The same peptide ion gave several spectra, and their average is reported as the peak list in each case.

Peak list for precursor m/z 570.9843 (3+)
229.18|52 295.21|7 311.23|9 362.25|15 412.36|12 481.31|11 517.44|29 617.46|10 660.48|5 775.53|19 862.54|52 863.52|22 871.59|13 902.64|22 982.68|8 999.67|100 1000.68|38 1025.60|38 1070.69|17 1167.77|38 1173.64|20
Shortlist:
#1 DLDSLPAPNTAVTLRK (90%)
PTMs: none; Calculated mass: 1709.9312 Da; Cleavages seen: 6 of 15
Annotated peaks:
* 229.18 = b2
* 517.44 = y4
* 902.64 = y8
* 982.68 = y9-17
* 999.67 = y9
* 1000.68 = y9 M+1
* 1070.69 = y10
* 1167.77 = y11

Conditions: Taxon: Zea mays. Fragmentation technique: HCD. The fragment scans are low resolution (about ±0.5 m/z).